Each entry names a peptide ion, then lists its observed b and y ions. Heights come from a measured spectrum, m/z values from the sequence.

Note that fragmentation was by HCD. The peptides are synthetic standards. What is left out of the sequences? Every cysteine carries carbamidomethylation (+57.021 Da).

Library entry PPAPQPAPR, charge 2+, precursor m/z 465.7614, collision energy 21
"175.119","3" (y1); "195.113","7" (b2); "266.150","30" (b3); "272.172","1" (y2)
"333.190","33" (y6^2+); "368.709","12" (y7^2+); "417.235","100" (y8^2+); "440.262","14" (y4)
"491.261","7" (b5); "568.320","1" (y5); "659.351","8" (b7); "665.373","52" (y6)
"736.410","20" (y7); "833.463","38" (y8)

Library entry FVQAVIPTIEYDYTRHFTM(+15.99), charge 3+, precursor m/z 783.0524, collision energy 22
"247.144","32" (b2); "267.101","1" (y2); "375.203","35" (b3); "446.240","25" (b4)
"486.224","1" (y7^2+); "545.308","21" (b5); "658.392","9" (b6); "746.332","1" (y11^2+)
"845.383","100" (y13^2+); "901.925","80" (y14^2+); "951.459","63" (y15^2+); "986.977","79" (y16^2+)
"1051.007","63" (y17^2+)

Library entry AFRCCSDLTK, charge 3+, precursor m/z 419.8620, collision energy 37
"147.113","95" (y1); "188.111","2" (b3^2+); "219.113","9" (b2); "248.160","100" (y2)
"268.126","2" (b4^2+); "361.245","29" (y3); "375.214","19" (b3); "449.171","23" (b7^2+)
"476.271","15" (y4); "520.237","10" (y8^2+); "535.245","12" (b4); "563.304","15" (y5)
"593.771","12" (y9^2+); "695.275","3" (b5); "723.334","4" (y6); "782.307","2" (b6)
"897.334","20" (b7)

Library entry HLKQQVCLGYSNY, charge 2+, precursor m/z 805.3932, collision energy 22
"182.081","1" (y1); "251.150","44" (b2); "296.124","17" (y2); "379.245","10" (b3)
"383.156","29" (y3); "504.276","2" (b8^2+); "507.304","6" (b4); "532.787","4" (b9^2+)
"546.219","10" (y4); "603.241","26" (y5); "614.319","40" (b10^2+); "635.362","14" (b5)
"657.835","38" (b11^2+); "714.856","100" (b12^2+); "716.325","17" (y6); "734.431","52" (b6)
"736.864","10" (y12^2+); "876.356","43" (y7); "894.461","18" (b7); "975.424","7" (y8)
"1007.545","41" (b8); "1064.567","14" (b9); "1103.483","2" (y9); "1227.630","29" (b10)
"1231.541","6" (y10); "1314.662","10" (b11); "1359.636","23" (y11)